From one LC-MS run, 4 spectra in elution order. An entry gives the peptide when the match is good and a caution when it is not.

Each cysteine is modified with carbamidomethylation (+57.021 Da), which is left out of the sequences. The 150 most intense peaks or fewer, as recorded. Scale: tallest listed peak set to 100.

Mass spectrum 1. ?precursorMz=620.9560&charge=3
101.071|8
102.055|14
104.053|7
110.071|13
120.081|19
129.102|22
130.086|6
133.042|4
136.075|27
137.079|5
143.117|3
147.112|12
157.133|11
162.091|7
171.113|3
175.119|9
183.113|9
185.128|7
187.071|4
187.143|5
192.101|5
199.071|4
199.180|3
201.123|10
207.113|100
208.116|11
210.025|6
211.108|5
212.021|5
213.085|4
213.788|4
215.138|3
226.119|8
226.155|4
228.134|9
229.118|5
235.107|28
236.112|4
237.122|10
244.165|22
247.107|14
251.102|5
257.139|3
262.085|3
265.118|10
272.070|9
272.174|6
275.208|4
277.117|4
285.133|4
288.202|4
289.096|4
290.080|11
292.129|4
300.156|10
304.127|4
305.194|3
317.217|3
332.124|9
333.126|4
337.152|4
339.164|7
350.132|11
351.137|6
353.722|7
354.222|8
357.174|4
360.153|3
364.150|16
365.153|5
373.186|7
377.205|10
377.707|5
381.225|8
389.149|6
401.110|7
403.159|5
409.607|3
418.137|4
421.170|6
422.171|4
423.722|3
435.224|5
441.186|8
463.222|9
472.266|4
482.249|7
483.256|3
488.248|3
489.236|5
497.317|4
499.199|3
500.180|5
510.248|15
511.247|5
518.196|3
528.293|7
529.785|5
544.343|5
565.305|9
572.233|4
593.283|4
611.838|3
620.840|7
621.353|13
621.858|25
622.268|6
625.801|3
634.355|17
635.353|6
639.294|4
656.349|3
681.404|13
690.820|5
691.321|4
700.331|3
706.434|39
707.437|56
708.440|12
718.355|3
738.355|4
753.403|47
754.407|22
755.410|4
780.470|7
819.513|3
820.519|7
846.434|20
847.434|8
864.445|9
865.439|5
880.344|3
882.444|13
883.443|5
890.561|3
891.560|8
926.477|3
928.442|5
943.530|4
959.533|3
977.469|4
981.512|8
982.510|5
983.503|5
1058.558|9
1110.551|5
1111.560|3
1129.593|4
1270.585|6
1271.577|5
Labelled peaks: nothing assigned
Match: no reliable match

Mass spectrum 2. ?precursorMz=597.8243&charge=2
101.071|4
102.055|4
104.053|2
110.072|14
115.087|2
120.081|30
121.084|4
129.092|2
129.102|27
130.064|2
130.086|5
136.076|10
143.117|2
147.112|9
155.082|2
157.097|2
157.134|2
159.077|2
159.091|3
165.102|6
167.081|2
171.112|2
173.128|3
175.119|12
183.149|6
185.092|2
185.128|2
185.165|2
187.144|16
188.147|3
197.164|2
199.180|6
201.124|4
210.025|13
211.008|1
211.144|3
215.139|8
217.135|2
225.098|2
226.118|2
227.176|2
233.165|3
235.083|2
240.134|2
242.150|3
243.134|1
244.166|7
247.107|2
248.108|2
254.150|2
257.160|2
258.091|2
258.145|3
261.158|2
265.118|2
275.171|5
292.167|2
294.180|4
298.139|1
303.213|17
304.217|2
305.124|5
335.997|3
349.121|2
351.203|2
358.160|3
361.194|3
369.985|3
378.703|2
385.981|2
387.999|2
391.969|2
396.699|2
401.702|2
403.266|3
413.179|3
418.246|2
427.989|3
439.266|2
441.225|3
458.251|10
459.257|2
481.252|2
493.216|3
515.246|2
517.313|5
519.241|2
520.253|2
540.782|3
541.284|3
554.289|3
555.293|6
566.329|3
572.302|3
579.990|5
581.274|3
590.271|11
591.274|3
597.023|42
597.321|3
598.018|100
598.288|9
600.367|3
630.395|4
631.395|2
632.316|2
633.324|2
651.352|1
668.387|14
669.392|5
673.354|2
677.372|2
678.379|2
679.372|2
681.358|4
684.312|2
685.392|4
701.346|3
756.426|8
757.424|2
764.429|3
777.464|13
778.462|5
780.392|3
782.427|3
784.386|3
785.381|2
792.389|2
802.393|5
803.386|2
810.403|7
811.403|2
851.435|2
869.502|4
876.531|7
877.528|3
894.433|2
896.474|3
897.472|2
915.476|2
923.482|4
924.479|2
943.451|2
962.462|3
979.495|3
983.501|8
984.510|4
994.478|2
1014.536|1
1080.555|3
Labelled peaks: 175.12 [y1 +R] | 361.19 [y2 +W] | 458.25 [y3 +P] | 668.39 [y5 +PI] | 782.43 [y6 +N] | 896.47 [y7 +N] | 983.50 [y8 +S] | 1080.56 [y9 +P] | 540.78 [y9^2] | 211.14 [b2 +LP] | 441.23 [y3-17] | 183.15 [a2] | 597.32 [precursor^2] | 159.09 [imm W] | 459.26 [y3 iso1] | 541.28 [y9^2 iso1] | 669.39 [y5 iso1] | 897.47 [y7 iso1] | 984.51 [y8 iso1]
Match: LPSNNPIPWR as its M+1 isotope, 0.90
Order not fixed by the main ion series: P6-I7

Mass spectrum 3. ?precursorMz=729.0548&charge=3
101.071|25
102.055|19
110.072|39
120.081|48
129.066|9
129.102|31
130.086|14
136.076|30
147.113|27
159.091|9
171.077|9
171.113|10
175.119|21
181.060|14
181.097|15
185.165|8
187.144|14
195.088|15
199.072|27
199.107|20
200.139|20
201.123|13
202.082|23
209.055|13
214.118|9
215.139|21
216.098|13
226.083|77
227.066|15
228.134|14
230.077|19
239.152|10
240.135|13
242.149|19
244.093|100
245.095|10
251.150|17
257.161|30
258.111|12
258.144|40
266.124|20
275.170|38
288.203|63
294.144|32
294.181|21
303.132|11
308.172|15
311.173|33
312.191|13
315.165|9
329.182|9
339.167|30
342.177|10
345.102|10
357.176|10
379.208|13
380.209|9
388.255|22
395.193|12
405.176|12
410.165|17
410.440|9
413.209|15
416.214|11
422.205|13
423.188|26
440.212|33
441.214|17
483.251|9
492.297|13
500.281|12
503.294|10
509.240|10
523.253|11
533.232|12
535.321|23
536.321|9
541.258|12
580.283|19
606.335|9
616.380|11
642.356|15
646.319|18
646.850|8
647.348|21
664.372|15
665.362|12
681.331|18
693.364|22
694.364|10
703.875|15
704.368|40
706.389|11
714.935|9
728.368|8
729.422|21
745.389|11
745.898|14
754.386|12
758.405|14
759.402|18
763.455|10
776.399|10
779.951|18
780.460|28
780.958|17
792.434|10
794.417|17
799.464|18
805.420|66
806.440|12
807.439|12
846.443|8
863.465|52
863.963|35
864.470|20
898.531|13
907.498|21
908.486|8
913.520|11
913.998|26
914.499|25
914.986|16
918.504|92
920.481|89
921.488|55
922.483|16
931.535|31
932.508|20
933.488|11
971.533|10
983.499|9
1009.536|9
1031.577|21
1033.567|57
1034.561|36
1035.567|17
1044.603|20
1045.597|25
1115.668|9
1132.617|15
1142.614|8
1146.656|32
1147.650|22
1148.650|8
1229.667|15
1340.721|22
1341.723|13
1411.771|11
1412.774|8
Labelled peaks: 147.11 [y1 +K] | 275.17 [y2 +Q] | 388.26 [y3 +I] | 535.32 [y4 +F] | 664.37 [y5 +E] | 792.43 [y6 +Q] | 863.47 [y7 +A] | 920.48 [y8 +G] | 1033.57 [y9 +I] | 1146.66 [y10 +L] | 642.36 [y11^2 +H] | 1340.72 [y12 +G] | 1411.77 [y13 +A] | 706.39 [y13^2] | 914.00 [y17^2] | 244.09 [b2 +EN] | 357.18 [b3 +L] | 129.10 [y1-18] | 130.09 [y1-17] | 257.16 [y2-18] | 258.14 [y2-17] | 647.35 [y5-17] | 846.44 [y7-17] | 226.08 [b2-18] | 227.07 [b2-17] | 339.17 [b3-18] | 440.21 [b4-18] | 754.39 [b7-18] | 102.06 [a1] | 216.10 [a2] | 329.18 [a3] | 242.15 [int IAG] | 266.12 [int AGH] | 303.13 [int TSN] | 308.17 [int GHL] | 315.17 [int SNI] | 379.21 [int IAGH] | 405.18 [int QEF] | 416.21 [int NLTS] | 101.07 [imm Q] | 110.07 [imm H] | 120.08 [imm F] | 245.10 [b2 iso1] | 441.21 [b4-18 iso1] | 536.32 [y4 iso1] | 864.47 [y7 iso1] | 914.50 [y17^2 iso1] | 921.49 [y8 iso1] | 922.48 [y8 iso2] | 1034.56 [y9 iso1] | 1035.57 [y9 iso2] | 1147.65 [y10 iso1] | 1148.65 [y10 iso2] | 1341.72 [y12 iso1] | 1412.77 [y13 iso1]
Match: ENLTSNIAGHLIGAQEFIQK as its M+2 isotope, 0.99
Order not fixed by the main ion series: E1-N2, T4-I7

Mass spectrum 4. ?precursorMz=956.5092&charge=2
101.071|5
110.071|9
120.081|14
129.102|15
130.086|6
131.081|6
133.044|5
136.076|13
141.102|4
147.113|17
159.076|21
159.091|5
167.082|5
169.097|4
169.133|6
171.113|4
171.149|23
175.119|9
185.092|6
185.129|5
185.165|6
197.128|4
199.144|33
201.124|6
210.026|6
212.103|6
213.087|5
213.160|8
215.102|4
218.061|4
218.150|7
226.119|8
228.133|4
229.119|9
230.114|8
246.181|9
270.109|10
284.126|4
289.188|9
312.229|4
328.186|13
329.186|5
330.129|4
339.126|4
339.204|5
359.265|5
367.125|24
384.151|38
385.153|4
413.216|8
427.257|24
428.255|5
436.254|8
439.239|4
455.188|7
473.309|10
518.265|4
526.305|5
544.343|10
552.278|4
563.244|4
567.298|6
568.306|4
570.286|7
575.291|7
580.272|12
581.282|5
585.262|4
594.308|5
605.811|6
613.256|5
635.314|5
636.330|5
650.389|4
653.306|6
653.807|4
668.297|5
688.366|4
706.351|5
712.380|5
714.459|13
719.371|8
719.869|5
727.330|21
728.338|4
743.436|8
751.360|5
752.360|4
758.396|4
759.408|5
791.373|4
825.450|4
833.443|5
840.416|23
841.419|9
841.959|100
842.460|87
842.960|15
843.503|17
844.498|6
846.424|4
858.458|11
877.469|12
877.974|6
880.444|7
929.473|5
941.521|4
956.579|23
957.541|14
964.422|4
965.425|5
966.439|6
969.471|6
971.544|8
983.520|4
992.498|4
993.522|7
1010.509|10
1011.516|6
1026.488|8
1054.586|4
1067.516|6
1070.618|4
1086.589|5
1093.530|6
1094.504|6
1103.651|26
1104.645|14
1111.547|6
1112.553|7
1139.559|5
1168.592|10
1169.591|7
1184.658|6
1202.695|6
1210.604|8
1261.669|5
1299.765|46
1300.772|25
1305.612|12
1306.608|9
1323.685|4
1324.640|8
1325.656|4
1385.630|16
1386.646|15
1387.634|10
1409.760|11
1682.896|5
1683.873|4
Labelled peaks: 147.11 [y1 +K] | 246.18 [y2 +V] | 359.27 [y3 +L] | 473.31 [y4 +N] | 544.34 [y5 +A] | 714.46 [y7 +GL] | 843.50 [y8 +E] | 1103.65 [y10 +FI] | 1202.70 [y11 +V] | 1299.77 [y12 +P] | 650.39 [y12^2] | 1682.90 [y16] | 841.96 [y16^2] | 877.47 [y17^2 +A] | 159.08 [b2 +SA] | 230.11 [b3 +A] | 613.26 [b7] | 129.10 [y1-18] | 130.09 [y1-17] | 833.44 [y16-17^2] | 212.10 [b3-18] | 791.37 [b9-18] | 131.08 [a2] | 585.26 [a7] | 270.11 [int PN(deam)G] | 284.13 [int APN(deam)] | 384.15 [int PN(deam)GN] | 580.27 [int PN(deam)GNPV] | 120.08 [imm F] | 385.15 [int PN(deam)GN iso1] | 842.46 [y16^2 iso1] | 842.96 [y16^2 iso2] | 877.97 [y17^2 iso1] | 1104.65 [y10 iso1] | 1300.77 [y12 iso1]
Match: SAAPN(deam)GNPVFIEGLANLVK, 0.85 / SAAPNGN(deam)PVFIEGLANLVK, 0.10
Too few site-determining ions to place the modification firmly.
Mass error: -3.3 ppm; Order not fixed by the main ion series: S1-A2, P4-N7, F10-I11, G13-L14

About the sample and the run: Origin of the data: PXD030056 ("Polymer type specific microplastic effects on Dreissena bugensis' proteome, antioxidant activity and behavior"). Sample origin: Dreissena rostriformis bugensis. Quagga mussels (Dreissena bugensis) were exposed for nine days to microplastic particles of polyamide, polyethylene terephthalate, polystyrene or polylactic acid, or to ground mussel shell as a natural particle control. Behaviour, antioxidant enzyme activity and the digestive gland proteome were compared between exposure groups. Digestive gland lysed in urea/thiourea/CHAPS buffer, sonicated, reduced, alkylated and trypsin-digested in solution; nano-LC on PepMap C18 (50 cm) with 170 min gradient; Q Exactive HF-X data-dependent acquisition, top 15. Recorded for this sample: material: digestive gland. Enzyme used for proteolysis: trypsin. Analysis was carried out on Q Exactive HF-X.